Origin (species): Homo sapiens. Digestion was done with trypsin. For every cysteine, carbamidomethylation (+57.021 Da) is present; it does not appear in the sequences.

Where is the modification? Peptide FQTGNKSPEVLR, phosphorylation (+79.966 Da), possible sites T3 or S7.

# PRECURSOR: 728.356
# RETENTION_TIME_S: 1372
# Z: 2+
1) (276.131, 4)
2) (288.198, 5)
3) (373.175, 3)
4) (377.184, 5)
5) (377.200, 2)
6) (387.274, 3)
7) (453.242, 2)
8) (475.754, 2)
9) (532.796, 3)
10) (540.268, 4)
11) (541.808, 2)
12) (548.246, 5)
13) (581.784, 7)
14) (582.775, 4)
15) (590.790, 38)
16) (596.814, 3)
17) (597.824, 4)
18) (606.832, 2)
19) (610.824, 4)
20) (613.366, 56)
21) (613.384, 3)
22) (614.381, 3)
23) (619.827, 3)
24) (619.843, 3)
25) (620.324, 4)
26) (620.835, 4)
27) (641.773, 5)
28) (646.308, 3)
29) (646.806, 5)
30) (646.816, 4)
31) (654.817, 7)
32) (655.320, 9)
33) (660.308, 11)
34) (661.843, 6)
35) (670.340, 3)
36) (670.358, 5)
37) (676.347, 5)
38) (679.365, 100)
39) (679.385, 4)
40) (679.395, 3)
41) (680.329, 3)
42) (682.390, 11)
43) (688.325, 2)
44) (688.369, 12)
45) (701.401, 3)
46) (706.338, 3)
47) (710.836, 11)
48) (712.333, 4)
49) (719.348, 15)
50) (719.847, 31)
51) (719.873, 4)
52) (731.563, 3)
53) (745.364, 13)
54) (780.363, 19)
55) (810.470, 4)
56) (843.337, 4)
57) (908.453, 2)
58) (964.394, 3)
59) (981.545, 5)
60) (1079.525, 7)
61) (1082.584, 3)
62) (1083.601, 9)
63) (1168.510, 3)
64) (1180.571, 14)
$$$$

The modification is located at S7, i.e. FQTGNKS[+79.9663]PEVLR. The assignment to S7 agrees with b5 at 548.246, y6 at 780.363 and y9 at 1079.525, while the assignment to T3 does not.

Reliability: 0.99
Labelled peaks: 276.131 is b2 | 288.198 is y2 | 377.184 is b3 | 387.274 is y3 | 540.268 is y9^2+ | 541.808 is y10-H3PO4^2+ | 548.246 is b5 | 581.784 is y10-H2O^2+ | 590.790 is y10^2+ | 613.366 is y5 | 646.308 is y11-NH3^2+ | 654.817 is y11^2+ | 655.320 is y11^2+ iso1 | 676.347 is b6 | 679.365 is parent-H3PO4^2+ | 682.390 is y6-H3PO4 | 719.348 is parent-H2O^2+ | 719.847 is parent-NH3^2+ | 745.364 is b7-H3PO4 | 780.363 is y6 | 810.470 is y7-H3PO4 | 843.337 is b7 | 908.453 is y7 | 981.545 is y9-H3PO4 | 1079.525 is y9 | 1082.584 is y10-H3PO4 | 1168.510 is b10 | 1180.571 is y10